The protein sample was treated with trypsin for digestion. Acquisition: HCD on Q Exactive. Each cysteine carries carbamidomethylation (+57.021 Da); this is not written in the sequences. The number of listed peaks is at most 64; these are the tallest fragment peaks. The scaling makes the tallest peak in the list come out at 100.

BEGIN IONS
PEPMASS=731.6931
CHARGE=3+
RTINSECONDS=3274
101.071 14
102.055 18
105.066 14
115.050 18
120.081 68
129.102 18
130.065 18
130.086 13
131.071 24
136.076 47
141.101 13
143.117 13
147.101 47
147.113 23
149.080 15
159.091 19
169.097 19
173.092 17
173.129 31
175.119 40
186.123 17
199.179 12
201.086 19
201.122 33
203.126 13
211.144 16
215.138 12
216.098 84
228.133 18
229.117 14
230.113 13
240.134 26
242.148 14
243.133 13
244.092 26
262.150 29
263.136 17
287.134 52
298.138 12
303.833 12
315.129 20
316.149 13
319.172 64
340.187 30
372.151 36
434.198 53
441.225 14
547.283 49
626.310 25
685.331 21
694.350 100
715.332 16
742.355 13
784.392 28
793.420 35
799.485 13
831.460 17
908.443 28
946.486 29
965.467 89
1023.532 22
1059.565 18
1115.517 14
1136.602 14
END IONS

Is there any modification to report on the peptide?
No, there is none to report.

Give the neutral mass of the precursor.
2192.057 Da, i.e. (m/z − 1.00728) × 3.

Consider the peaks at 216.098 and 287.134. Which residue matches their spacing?
The step is 71.036; alanine (A) has residue mass 71.037 and matches it.

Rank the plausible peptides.
SQAPLESSLDSLGDVFLDSGR
Conf.: 99%

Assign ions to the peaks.
ion	m/z
imm(Q)	101.071
imm(E)	102.055
imm(F)	120.081
AP-CO internal	141.101
AP internal	169.097
SL-CO internal	173.129
y1	175.119
SL internal	201.122
PL internal	211.144
LE-CO internal	215.138
b2	216.098
LD internal	229.117
LE internal	243.133
b3	287.134
SLD-H2O internal	298.138
SLD internal	316.149
y3	319.172
PLE internal	340.187
y4	434.198
y5	547.283
b6	626.310
y6	694.350
y7	793.420
y8	908.443
y9	965.467
b11	1115.517

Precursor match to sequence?
That is an error of -1.0 ppm, since the calculated m/z is 731.6938.

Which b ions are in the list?
b2, b3, b6 and b11.

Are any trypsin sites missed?
Zero.

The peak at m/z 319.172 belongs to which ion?
m/z: 319.172 | Ion: y3 | Description: the last 3 residues (SGR), charge 1+